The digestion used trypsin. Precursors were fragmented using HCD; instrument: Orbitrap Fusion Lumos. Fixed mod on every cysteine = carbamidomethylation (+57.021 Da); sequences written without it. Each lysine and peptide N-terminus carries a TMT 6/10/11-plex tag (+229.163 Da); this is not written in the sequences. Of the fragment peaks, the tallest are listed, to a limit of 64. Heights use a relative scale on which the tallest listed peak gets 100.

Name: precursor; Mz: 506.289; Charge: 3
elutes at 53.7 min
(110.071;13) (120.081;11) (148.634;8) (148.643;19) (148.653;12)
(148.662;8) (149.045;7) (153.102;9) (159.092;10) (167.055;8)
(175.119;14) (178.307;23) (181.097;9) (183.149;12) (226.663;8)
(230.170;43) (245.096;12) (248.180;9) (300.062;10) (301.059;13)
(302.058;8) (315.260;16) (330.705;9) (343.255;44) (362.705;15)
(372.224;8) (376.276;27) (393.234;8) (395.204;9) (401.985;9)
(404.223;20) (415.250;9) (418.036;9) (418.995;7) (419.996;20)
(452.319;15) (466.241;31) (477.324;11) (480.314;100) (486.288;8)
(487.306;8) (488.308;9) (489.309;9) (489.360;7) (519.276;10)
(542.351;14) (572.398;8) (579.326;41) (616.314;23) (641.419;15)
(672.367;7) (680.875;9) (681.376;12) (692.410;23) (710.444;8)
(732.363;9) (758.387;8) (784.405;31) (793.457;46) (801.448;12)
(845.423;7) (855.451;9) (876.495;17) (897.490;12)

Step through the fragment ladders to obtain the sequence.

The precursor is at m/z 506.289, its charge is 3+, and its neutral mass is 1515.845 Da.

Beginning at water plus a proton (19.018), read the y ions from the C-terminus:
y1 175.119: +156.101 = R
y3 395.204: +220.085 = maybe G + Y; order not shown
y4 466.241: +71.037 = A
y5 579.326: +113.085 = L/I
y6 692.410: +113.084 = L/I
y7 793.457: +101.047 = T
What remains between the final y ion and the whole peptide (MH+)? 723.40 = a gap that this step does not resolve

Reading from the N-terminal end, the b series starts at a proton (1.007):
b1 343.255: +342.248 = L/I with the terminal +229.16
b2 480.314: +137.059 = H

b 480.314 plus y 793.457 differs from the neutral mass plus two protons by 244.09 = maybe D + E, or M(+15.99) + P; order not shown

Sequence with mass gaps: LH{244.09}TLLA{220.085}R. L stands for leucine or isoleucine, which have the same mass.

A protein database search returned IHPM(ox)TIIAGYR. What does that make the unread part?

244.09 Da is PM(ox), whose residues add up to 244.088.
220.085 Da is GY, whose residues add up to 220.085.
Whole peptide: calculated 1515.843 Da, measured 1515.845.

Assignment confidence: confident
Assignments: Imm-H 110.071, y1 175.119, whole tag 230.170, a1 315.260, b1 343.255, b4++ 362.705, y3 395.204, b5-H2O++ 404.223, a2 452.319, y4 466.241, b2 480.314, y9++ 519.276, y5 579.326, y6 692.410, y7 793.457, y8-CH4SO 876.495